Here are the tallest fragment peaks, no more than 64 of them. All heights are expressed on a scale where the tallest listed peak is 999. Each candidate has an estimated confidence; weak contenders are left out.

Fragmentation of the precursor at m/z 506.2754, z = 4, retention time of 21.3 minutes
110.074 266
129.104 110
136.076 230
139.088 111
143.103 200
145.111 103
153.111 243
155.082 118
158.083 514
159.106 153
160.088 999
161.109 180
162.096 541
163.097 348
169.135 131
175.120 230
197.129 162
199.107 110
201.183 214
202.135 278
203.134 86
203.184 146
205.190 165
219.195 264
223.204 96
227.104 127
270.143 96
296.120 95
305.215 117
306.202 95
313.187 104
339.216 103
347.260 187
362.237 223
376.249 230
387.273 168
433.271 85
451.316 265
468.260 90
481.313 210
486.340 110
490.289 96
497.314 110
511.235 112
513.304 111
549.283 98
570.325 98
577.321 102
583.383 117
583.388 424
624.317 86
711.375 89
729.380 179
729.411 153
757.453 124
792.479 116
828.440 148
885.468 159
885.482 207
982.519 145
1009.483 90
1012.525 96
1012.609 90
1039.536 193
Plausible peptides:
  (itraq8)-AHTDVGPGPESSPVLVR (99%)
Mods: an iTRAQ 8-plex tag on the N-terminus
Calculated mass: 2021.0849 Da
Mass error: -6.1 ppm
Matched intensity: 23%
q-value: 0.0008
Protein's organism: Felis catus
Precursor neutral mass: 2021.072 Da
Peak labels:
H immonium	110.074
y1	175.120
b1	376.249
y3	387.273
y4	486.340
b2	513.304
y5	583.388
b10-18^2	624.317
b4-18	711.375
b4	729.380
y7	757.453
b5	828.440
b6	885.468
b7	982.519
b8	1039.536

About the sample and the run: Derived from Felis catus. The sample: time: 7 days post-infection. Digestion: trypsin. Instrument | TripleTOF 5600.